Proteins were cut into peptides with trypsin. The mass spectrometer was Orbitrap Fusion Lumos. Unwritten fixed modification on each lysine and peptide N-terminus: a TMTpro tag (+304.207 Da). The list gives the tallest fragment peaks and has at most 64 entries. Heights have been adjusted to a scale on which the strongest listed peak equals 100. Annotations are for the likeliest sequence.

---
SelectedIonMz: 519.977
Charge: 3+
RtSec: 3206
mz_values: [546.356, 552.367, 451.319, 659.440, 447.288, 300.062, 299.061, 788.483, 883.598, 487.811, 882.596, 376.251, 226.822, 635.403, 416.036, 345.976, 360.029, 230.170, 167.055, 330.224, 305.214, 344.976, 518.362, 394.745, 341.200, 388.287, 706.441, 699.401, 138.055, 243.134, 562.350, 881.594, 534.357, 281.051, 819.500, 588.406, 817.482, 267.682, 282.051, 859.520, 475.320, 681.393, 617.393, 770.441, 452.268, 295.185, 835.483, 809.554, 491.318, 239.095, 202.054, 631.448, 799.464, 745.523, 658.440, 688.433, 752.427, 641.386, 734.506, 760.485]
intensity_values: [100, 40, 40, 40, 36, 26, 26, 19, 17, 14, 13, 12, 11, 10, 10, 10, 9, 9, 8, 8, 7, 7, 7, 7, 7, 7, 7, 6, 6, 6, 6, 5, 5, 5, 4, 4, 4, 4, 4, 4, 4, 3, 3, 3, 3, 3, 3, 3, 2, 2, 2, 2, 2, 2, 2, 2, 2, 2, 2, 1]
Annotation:
int IE: 243.13
y2-H2O²⁺: 267.68
cleaved tag: 305.21
y3-H2O²⁺: 341.20
b1: 376.25
b2: 447.29
y1: 451.32
a3: 518.36
y2-H2O: 534.36
b3: 546.36
y2: 552.37
a4: 631.45
y3-CH4SO: 635.40
b4: 659.44
y3-H2O: 681.39
y3: 699.40
y4-CH4SO: 706.44
y4-H2O: 752.43
a5: 760.49
y4: 770.44
b5: 788.48
y5-CH4SO: 835.48
b6: 859.52
Call: AAVIEAM[Oxidation]TK - high, 99%
Modified residues: oxidation on M7
Theoretical neutral mass: 1556.9093 Da
Backbone bonds with an ion: 8 of 8
Neutral mass: 1556.909 Da
Residues whose order the peaks leave open: none